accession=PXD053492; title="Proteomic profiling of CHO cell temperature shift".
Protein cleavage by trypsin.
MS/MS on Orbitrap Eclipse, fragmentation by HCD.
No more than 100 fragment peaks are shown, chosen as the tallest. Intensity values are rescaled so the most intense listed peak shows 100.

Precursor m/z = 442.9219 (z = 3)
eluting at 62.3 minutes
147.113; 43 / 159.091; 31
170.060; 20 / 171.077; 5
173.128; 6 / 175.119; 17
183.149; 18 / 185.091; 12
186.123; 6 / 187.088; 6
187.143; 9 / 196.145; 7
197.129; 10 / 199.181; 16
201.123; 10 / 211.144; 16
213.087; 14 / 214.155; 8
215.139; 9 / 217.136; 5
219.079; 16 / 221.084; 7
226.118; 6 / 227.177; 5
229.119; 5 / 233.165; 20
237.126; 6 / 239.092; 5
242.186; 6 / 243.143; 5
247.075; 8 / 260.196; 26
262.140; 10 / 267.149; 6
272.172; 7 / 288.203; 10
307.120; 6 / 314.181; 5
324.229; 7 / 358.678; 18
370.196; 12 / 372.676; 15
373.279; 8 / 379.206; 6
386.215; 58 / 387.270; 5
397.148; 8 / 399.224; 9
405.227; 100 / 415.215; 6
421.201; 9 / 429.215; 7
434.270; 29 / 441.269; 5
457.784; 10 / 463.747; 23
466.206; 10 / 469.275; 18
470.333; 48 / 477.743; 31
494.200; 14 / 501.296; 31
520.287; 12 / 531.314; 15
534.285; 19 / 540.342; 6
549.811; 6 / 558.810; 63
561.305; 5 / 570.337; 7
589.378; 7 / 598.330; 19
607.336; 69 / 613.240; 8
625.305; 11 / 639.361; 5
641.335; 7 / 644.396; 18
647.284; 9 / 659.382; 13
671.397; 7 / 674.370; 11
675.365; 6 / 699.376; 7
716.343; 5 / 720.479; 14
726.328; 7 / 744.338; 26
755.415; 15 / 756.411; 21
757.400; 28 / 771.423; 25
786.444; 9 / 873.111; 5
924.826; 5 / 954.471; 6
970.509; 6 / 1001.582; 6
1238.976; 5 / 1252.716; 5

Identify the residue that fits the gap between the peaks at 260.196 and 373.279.
The gap amounts to 113.083; the matching residue is leucine or isoleucine (L/I) at residue mass 113.084.

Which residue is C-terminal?
The residue is lysine (K).

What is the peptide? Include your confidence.
IPVLETDEGILK
Confidence in the match: 98%

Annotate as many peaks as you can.
y1 = 147.113, a2 = 183.149, y3(2+) = 187.143, b2 = 211.144, y2-H2O = 242.186, y2 = 260.196, y3 = 373.279, y7-H2O(2+) = 379.206, y11(3+) = 405.227, y10(2+) = 558.810, y11-H2O(2+) = 598.330, y11(2+) = 607.336, y6 = 674.370, b9 = 954.471